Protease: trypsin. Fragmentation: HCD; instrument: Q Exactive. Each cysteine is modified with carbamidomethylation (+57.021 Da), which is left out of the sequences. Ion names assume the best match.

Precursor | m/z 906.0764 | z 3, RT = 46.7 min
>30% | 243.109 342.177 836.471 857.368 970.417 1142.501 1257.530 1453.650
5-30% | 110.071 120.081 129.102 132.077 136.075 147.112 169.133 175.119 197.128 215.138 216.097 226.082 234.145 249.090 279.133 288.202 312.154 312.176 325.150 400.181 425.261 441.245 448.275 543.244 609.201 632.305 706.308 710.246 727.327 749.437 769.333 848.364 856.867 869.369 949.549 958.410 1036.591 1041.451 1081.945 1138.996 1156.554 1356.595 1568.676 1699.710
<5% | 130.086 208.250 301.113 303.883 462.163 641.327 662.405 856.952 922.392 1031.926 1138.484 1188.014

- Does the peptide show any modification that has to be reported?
  Yes, report oxidation on M7.

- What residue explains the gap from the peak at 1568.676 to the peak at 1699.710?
  Peak-to-peak difference 131.034; matches methionine (M), residue mass 131.040.

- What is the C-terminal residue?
  Arginine, symbol R.

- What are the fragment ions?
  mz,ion
175.119,y1
312.176,y2
543.244,y4
706.308,y5
869.369,y6
970.417,y7
1041.451,y8
1142.501,y9
1257.530,y10
1356.595,y11
1453.650,y12
727.327,y12^2
1568.676,y13
1699.710,y14
1081.945,y18^2
1138.484,y19^2
1188.014,y20^2
243.109,b2
342.177,b3
441.245,b4
226.082,b2-NH3
325.150,b3-NH3
169.133,internal PV-CO
197.128,internal PV
215.138,internal LT
216.097,internal TN
249.090,internal TM(ox)
312.154,internal DPV
462.163,internal TNMD
110.071,H immonium
136.075,Y immonium

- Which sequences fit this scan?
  {"NQVVLTM(ox)TNMDPVDTATYYCAHR": "good, 90%", "NQVVLTMTNM(ox)DPVDTATYYCAHR": "speculative, 5%"}
Probable second peptide in the scan: VDNALQSGNSQESVTEQDSKDSTYSLSSTLTLSK, 4+, precursor 905.68. Ions: y1 147.112, y2 234.145, b4 400.181, y4 448.275, b6 641.327, y6 662.405, y7 749.437, y8 836.471, y9 949.549, y10 1036.591